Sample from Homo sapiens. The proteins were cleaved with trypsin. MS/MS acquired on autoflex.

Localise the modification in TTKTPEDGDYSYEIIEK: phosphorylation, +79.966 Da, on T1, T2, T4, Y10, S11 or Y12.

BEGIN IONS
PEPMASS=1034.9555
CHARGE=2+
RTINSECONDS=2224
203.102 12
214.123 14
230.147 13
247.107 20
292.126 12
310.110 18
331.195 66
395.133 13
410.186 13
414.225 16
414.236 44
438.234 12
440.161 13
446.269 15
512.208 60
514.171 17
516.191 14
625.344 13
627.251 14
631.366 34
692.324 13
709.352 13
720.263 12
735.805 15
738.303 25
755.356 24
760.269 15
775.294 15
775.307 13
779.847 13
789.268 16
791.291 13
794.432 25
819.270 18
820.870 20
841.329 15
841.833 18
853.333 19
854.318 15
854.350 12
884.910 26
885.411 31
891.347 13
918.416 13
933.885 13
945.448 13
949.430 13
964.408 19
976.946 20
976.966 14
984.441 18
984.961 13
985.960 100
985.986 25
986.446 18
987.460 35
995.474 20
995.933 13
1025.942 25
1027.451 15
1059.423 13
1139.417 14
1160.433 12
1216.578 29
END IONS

Take b2 at 203.102 and b3 at 331.195: this evidence fits T4 and not T2. For b2 at 203.102, b3 at 331.195 and y16++ at 984.441, T4 gives a match and placement on T1 gives none. ion(s): b4 at 512.208, b6 at 738.303 and y10 at 1216.578 | fits: T4 | does not fit: Y10. The position is T4, as in TTKT(ph)PEDGDYSYEIIEK.

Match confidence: 99%
Peak annotations:
mz,ion
631.37,y5
794.43,y6
1216.58,y10
984.44,y16++
203.10,b2
331.20,b3
512.21,b4
738.30,b6
853.33,b7
820.87,y14-H3PO4++
884.91,y15-H3PO4++
414.24,b4-H3PO4
755.36,b7-H3PO4
775.29,b13-H2O++
985.96,precursor-H3PO4++
1025.94,precursor-H2O++
885.41,y15-H3PO4++ iso1